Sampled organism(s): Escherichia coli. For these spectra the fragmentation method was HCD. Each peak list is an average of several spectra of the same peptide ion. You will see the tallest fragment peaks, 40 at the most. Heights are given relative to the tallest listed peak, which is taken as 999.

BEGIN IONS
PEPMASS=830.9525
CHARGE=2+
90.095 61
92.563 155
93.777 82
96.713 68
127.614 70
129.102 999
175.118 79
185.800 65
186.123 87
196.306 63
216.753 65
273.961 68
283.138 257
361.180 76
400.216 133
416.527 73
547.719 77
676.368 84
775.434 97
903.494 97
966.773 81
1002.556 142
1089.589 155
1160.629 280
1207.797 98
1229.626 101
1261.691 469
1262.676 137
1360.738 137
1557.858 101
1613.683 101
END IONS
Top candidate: DGKVTASVQVTNTGKR [99%]
Elemental formula: C68H121N23O25
Calculated mass: 1659.8904 Da
Explained intensity: 34%
Backbone bonds with an ion: 9 of 15
Protein's organism: Escherichia coli
Stretches of unproven order: D1-K3, T11-K15
Matched peaks: 1160.629 y11 | 283.138 b3-H2O | 1089.589 y10 | 1002.556 y9 | 1360.738 y13 | 400.216 b4 | 903.494 y8 | 775.434 y7 | 186.123 internal GK | 676.368 y6 | 175.118 y1